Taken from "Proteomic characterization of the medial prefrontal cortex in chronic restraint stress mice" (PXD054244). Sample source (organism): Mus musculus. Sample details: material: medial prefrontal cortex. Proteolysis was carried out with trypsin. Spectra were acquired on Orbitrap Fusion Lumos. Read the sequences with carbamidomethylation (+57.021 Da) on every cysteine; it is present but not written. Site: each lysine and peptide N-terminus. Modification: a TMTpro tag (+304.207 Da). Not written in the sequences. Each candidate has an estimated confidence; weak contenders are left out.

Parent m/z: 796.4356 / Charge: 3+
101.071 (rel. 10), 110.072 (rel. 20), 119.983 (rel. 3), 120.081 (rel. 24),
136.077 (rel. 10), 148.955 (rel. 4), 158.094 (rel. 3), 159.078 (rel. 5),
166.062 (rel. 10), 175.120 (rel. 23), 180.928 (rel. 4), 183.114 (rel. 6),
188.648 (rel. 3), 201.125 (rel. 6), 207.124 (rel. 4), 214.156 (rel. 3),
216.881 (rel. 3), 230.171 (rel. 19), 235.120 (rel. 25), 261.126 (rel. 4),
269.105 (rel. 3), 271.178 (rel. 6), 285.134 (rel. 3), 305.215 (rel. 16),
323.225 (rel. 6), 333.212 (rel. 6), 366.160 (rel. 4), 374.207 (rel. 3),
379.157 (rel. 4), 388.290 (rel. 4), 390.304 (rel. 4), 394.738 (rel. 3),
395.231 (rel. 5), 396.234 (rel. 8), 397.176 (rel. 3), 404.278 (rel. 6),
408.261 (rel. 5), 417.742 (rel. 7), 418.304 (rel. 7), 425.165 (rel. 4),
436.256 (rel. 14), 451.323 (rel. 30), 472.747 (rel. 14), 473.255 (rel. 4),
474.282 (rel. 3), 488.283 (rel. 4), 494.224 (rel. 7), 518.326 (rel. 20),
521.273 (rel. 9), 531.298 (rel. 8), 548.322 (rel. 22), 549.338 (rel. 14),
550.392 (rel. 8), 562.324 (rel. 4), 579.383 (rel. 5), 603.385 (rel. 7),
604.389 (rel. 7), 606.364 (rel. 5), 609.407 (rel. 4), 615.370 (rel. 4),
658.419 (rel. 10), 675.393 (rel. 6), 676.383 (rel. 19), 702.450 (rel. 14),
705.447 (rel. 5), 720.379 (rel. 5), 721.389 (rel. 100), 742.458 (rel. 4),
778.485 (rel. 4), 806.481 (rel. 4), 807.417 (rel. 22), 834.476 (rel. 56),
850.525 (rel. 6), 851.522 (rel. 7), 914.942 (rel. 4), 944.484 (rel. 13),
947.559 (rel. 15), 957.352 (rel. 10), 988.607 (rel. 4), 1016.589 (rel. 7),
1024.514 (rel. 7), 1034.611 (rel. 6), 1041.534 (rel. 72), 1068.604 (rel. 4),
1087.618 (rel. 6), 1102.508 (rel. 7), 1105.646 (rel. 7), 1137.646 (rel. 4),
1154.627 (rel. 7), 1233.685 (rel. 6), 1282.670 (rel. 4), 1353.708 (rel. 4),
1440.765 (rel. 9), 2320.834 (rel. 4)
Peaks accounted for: 101.071: Q immonium, 110.072: H immonium, 136.077: Y immonium, 158.094: y1-NH3, 159.078: internal SA, 175.120: y1, 183.114: internal LS-H2O, 201.125: internal LS, 207.124: internal PH-CO, 235.120: internal PH, 261.126: internal PY, 271.178: y2-NH3, 305.215: cleaved tag, 366.160: internal PHM, 374.207: internal PYI, 408.261: a1, 436.256: b1, 472.747: y7^2, 521.273: y8^2, 531.298: y4-NH3, 548.322: y4, 549.338: b2, 606.364: b3, 676.383: y5, 721.389: b4, 806.481: a5, 807.417: y6, 834.476: b5, 944.484: y7, 947.559: b6, 1016.589: b7-H2O, 1024.514: y8-NH3, 1041.534: y8, 1087.618: b8-H2O, 1105.646: b8, 1154.627: y9, 1233.685: b9, 1282.670: y10, 1353.708: y11, 1440.765: y12
Peptide candidates:
1. MIGDILSAQLPHMQPYIR	99%
Mods: only the fixed ones
Calculated mass: 2386.2826 Da
Cleavages seen: 15 of 17
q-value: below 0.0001
Source protein: Intersectin-1 (Itsn1, Q9Z0R4)
Protein positions: 1307-1324
Species: Mus musculus
Precursor neutral mass: 2386.285 Da
Stretches of unproven order: P15-I17